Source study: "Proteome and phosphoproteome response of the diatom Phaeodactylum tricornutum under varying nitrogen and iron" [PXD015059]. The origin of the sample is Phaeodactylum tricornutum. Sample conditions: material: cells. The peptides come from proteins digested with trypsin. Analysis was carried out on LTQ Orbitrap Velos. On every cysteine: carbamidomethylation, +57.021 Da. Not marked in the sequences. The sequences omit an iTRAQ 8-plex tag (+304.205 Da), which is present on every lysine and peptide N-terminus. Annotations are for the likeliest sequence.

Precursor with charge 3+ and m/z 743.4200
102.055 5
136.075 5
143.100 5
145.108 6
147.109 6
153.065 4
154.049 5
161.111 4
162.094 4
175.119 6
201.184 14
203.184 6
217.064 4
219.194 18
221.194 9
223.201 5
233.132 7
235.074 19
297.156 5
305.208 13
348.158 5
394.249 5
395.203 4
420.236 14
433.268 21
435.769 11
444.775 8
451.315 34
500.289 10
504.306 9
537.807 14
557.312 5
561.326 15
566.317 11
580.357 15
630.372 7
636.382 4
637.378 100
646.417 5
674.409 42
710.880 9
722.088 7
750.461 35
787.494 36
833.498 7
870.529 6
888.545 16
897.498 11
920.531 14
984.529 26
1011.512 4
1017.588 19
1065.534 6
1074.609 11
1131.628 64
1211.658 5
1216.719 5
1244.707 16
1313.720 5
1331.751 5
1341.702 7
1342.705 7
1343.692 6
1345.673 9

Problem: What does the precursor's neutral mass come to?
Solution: 2227.238 Da, from (m/z − 1.00728) × 3.

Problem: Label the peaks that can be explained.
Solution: {"imm E": 102.06, "internal-SM[Oxidation]-H2O": 217.06, "internal-SM[Oxidation]": 235.07, "internal-ISM[Oxidation]": 348.16, "b(1)": 433.27, "y(1)": 451.32, "b(2)": 504.31, "b(3)": 561.33, "y(2)": 580.36, "y(3)": 637.38, "a(4)": 646.42, "b(4)": 674.41, "y(4)": 750.46, "b(5)": 787.49, "y(5)-CH4SO": 833.50, "b(6)-H2O": 870.53, "b(6)": 888.55, "y(5)": 897.50, "y(6)-CH4SO": 920.53, "y(6)": 984.53, "b(7)": 1017.59, "b(8)": 1074.61, "b(9)": 1131.63, "y(9)": 1211.66, "a(10)": 1216.72, "b(10)": 1244.71, "b(11)-H2O": 1313.72, "b(11)": 1331.75}

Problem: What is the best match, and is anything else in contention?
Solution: QAGILTEGGISM[Oxidation]IGEK [99%]

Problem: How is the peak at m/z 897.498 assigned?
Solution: m/z 897.498 is due to y(5), that is, the last 5 residues (MIGEK), charge 1+.

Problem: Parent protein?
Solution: P-type Ca(2+) transporter (ATPase1-2B, B7FU88), residues 673 to 688.

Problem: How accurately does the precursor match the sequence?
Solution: That is an error of +1.7 ppm, since the calculated m/z is 743.4187.

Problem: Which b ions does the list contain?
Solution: b1, b2, b3, b4, b5, b6, b7, b8, b9, b10 and b11.